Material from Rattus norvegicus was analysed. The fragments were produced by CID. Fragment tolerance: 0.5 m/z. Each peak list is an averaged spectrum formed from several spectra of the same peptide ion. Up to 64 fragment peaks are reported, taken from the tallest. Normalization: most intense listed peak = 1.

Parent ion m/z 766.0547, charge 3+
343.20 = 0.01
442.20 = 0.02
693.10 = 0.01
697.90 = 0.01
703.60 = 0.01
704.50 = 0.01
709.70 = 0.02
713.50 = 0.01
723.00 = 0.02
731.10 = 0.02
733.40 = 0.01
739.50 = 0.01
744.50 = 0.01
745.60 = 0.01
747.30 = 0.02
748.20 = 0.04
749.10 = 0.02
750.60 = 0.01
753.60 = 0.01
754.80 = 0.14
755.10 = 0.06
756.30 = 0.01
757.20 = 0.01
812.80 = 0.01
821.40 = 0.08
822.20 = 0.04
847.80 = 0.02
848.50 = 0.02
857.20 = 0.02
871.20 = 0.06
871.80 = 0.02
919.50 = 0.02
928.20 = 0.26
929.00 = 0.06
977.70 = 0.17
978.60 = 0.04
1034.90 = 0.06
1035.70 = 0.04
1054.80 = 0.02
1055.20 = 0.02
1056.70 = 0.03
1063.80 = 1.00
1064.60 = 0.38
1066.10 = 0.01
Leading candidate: GLGDVNVEELFGISKEFWEK
Certainty: 90%
Modifications: none
Molecular formula: C106H158N24O33
Theoretical neutral mass: 2295.1423 Da
Bonds covered: 7 of 19
From protein: Phosphoenolpyruvate carboxykinase, cytosolic [GTP] (Pck1, P07379)
Protein positions: 568-587
Labelled peaks: y18+++ (709.70), y19+++ (747.30), y13++ (821.40), y14++ (871.20), y15++ (928.20), y16++ (977.70), y17++ (1034.90), y18++ (1063.80)